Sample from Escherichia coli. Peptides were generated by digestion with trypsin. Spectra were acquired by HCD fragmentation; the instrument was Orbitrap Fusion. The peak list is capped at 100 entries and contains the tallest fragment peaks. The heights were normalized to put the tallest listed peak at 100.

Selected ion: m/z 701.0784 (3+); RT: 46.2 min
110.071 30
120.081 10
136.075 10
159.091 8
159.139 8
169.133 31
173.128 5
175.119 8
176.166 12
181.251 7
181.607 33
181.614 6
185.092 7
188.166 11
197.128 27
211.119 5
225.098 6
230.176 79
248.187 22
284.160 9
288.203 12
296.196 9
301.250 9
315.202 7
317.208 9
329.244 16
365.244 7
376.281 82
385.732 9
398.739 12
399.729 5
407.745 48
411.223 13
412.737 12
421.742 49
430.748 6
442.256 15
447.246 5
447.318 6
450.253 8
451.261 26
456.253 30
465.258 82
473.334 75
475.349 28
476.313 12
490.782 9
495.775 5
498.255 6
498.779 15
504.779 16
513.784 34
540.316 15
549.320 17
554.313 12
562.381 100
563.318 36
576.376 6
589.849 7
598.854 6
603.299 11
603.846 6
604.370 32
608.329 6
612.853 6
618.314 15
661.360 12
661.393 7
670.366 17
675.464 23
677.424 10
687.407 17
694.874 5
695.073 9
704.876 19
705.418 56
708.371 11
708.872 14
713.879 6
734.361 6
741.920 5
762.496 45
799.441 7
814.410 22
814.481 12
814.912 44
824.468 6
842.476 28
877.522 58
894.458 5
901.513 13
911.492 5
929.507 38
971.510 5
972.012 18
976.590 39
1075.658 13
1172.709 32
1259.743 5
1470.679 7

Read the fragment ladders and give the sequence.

Charge 3+ and m/z 701.0784 put the neutral mass of the precursor at 2100.213 Da.

From the C-terminus, the y series, with water plus one proton (19.018) as its origin:
y1 376.281: +357.263 = K(+229.16)
y2 475.349: +99.068 = V
y3 562.381: +87.032 = S
y4 675.464: +113.083 = L/I
y5 762.496: +87.032 = S
y6 877.522: +115.026 = D
y7 976.590: +99.068 = V
y8 1075.658: +99.068 = V
y9 1172.709: +97.051 = P
y10 1259.743: +87.034 = S
From the last y ion to the intact peptide (MH+): 841.48 = a stretch that the mass alone does not identify

From a start of one proton (1.007), the b ions read from the N-terminal end:
b1 329.244: +328.237 = V with the terminal +229.16
b2 476.313: +147.069 = F
b3 604.370: +128.057 = Q
b4 705.418: +101.048 = T
b5 842.476: +137.058 = H
b6 929.507: +87.031 = S

Assigned peptide (tmt)-VFQTHSPVVDSISVK(tmt), theoretical mass 2100.198 Da. Caveat: nothing in these steps tells L from I.

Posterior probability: 0.99
Identified fragments:
562.38 y3
465.26 b6(2+)
376.28 y1
877.52 y6
705.42 b4
421.74 b5(2+)
762.50 y5
976.59 y7
929.51 b6
563.32 b8(2+)
513.78 b7(2+)
604.37 b3
1172.71 y9
169.13 int PV-CO
110.07 imm H
456.25 b6-H2O(2+)
475.35 y2
842.48 b5
197.13 int PV
675.46 y4
704.88 b11-H2O(2+)
687.41 b4-H2O
670.37 b10(2+)
329.24 b1
504.78 b7-H2O(2+)
901.51 a6
1075.66 y8
411.22 int PVVD
661.36 b10-H2O(2+)
554.31 b8-H2O(2+)
412.74 b5-H2O(2+)
476.31 b2
814.48 a5
677.42 a4
120.08 imm F
284.16 int SPV
296.20 int PVV
695.07 precursor-H2O(3+)
301.25 a1
185.09 int SP
612.85 b9(2+)
576.38 a3
225.10 int HS
430.75 y6-NH3(2+)
824.47 b5-H2O
603.85 b9-H2O(2+)
713.88 b11(2+)
498.26 int PVVDS
911.49 b6-H2O
1259.74 y10